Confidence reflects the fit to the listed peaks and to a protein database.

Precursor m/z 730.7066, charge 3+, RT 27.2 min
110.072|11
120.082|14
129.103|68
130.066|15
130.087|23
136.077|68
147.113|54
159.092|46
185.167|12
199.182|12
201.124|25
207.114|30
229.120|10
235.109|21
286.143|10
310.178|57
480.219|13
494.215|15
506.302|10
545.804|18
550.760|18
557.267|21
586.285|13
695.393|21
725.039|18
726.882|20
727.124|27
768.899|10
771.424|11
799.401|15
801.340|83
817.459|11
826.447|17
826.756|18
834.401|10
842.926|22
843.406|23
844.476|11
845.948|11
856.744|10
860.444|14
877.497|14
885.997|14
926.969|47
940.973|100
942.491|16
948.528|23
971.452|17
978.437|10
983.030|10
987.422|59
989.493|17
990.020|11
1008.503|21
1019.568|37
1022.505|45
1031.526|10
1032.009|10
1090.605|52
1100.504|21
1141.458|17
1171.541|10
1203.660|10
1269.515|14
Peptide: RDGLDEDWLAAAQRSPVYK [99%]
Molecular formula: C96H148N28O31 | Calculated mass: 2189.0865 Da | Share of listed intensity explained: 65% | Protein match: Nitrate reductase (DEACI_1356, A0A8S0VWC2) | Protein positions: 312-330 | Protein's organism: Acididesulfobacillus acetoxydans | Observed mass: 2189.098 Da
Identified fragments: 129.10 [y1-H2O+] | 130.09 [y1-NH3+] | 136.08 [imm Y] | 147.11 [y1+] | 159.09 [imm W] | 201.12 [internal-LD-CO] | 229.12 [internal-LD] | 286.14 [internal-DGL] | 310.18 [y2+] | 494.22 [b8++] | 506.30 [y4+] | 545.80 [y10++] | 550.76 [b9++] | 557.27 [b5+] | 586.29 [b10++] | 695.39 [y12++] | 725.04 [prec-NH3+++] | 799.40 [b14++] | 801.34 [b7+] | 834.40 [b15-NH3++] | 877.50 [y7+] | 940.97 [b17++] | 948.53 [y8+] | 987.42 [b8+] | 1008.50 [y18-H2O++] | 1019.57 [y9+] | 1022.51 [b18++] | 1090.61 [y10+] | 1100.50 [b9+] | 1171.54 [b10+]

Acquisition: Biological source: Acididesulfobacillus acetoxydans. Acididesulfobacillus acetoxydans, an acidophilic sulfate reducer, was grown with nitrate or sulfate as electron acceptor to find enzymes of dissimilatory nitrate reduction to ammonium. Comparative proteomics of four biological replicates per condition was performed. The sample: strain: DSM 29876; material: cells; medium: anoxic basal medium with glycerol and yeast extract; time: mid-exponential phase; treatment: nitrate as electron acceptor (20 mM nitrate). The digest was prepared with trypsin. Spectra were acquired by HCD fragmentation; the instrument was Orbitrap Exploris 480.